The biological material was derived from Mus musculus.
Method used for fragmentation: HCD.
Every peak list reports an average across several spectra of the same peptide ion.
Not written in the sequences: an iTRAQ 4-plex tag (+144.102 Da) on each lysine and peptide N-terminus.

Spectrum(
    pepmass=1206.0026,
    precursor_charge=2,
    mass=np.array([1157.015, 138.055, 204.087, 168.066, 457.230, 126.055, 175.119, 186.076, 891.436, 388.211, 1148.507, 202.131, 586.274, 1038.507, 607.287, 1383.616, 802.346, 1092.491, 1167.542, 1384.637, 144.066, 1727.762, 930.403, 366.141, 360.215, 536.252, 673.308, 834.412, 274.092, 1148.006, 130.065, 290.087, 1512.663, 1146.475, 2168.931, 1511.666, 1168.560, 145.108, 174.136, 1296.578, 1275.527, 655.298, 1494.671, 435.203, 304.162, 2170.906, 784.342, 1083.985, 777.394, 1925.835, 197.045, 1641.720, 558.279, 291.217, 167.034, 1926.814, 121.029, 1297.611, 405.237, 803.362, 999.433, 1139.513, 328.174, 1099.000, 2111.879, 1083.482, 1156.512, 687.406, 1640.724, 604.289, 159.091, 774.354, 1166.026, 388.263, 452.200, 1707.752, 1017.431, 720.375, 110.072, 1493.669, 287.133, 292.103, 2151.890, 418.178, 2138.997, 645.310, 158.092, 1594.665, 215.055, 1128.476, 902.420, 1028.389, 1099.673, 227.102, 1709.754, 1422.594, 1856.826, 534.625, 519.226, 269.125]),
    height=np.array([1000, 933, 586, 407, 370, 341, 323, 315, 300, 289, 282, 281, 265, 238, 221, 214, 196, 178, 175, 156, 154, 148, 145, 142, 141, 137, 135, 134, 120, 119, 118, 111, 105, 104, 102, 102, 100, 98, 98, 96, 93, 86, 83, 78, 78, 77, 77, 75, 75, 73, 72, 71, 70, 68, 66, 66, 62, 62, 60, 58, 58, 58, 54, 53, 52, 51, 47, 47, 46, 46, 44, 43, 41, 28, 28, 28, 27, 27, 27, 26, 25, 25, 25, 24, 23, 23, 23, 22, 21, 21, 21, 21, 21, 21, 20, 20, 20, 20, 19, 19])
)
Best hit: GWS(ph)ESEQSEEFGGGIATMER [likely]; alternatively GWSES(ph)EQSEEFGGGIATMER [unlikely]
Localization is not certain.
Protein match: LIM domain and actin-binding protein 1 (Lima1, Q9ERG0); Location: 613-632; Organism: Mus musculus
Peak annotations for the leading candidate: 175.119 (y1), 304.162 (y2), 435.203 (y3), 536.252 (y4), 607.287 (y5), 720.375 (y6), 777.394 (y7), 834.412 (y8), 891.436 (y9), 1038.507 (y10), 1167.542 (y11), 1296.578 (y12), 1383.616 (y13), 1511.666 (y14), 1640.724 (y15), 1727.762 (y16), 202.131 (b1), 388.211 (b2), 1028.389 (b7), 158.092 (y1-NH3), 287.133 (y2-NH3), 418.178 (y3-NH3), 519.226 (y4-NH3), 1493.669 (y14-H2O), 1494.671 (y14-NH3), 1709.754 (y16-H2O), 1925.835 (y18-H3PO4), 2111.879 (y19-H3PO4), 457.230 (b3-H3PO4), 586.274 (b4-H3PO4), 673.308 (b5-H3PO4), 802.346 (b6-H3PO4), 930.403 (b7-H3PO4), 1017.431 (b8-H3PO4), 1146.475 (b9-H3PO4), 1275.527 (b10-H3PO4), 1422.594 (b11-H3PO4), 174.136 (a1), 360.215 (a2), 1157.015 (p-H3PO4++), 159.091 (imm W), 145.108 (whole tag), 803.362 (b6-H3PO4 M+1), 1168.560 (y11 M+1), 1384.637 (y13 M+1), 1512.663 (y14 M+1), 1641.720 (y15 M+1), 1926.814 (y18-H3PO4 M+1)